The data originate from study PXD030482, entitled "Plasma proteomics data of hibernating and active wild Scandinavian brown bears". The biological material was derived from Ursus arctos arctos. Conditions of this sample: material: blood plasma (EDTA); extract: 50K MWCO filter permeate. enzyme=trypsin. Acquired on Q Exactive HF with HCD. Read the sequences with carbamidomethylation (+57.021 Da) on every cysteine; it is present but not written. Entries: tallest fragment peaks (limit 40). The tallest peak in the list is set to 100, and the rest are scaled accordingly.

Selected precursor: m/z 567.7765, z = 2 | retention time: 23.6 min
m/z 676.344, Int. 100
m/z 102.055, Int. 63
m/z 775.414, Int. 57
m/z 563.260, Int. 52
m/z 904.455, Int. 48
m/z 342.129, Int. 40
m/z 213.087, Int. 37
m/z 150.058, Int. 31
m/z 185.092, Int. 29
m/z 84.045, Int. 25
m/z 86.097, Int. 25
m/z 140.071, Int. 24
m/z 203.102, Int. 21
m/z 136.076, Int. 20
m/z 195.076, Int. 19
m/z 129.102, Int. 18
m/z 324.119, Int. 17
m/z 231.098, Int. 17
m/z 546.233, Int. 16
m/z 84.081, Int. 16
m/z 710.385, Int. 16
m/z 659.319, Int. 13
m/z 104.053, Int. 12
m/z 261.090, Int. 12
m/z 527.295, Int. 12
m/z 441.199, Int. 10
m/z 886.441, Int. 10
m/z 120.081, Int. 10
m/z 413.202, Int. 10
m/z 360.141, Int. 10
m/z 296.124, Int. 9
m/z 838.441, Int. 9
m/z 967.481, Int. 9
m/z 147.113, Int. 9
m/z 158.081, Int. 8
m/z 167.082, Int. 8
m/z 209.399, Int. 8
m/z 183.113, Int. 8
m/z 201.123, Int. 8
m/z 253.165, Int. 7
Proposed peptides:
- ETEVLRQEM (99%)
Formula: C46H79N13O18S
Calculated mass: 1133.5387 Da
Precursor error: -0.2 ppm
Intensity explained: 74%
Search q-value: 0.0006
Precursor neutral mass: 1133.538 Da
Order not shown by the fragments: E1-T2, R6-E8
Peaks accounted for: 84.045 imm(E-H2O), 86.097 imm(L/I), 102.055 a1, 104.053 imm(M), 150.058 y1, 203.102 a2, 213.087 b2-H2O, 231.098 b2, 261.090 y2-H2O, 342.129 b3-H2O, 360.141 b3, 441.199 b4-H2O, 527.295 int LRQE, 546.233 y4-NH3, 563.260 y4, 659.319 y5-NH3, 676.344 y5, 710.385 b6-H2O, 775.414 y6, 838.441 b7-H2O, 886.441 y7-H2O, 904.455 y7, 967.481 b8-H2O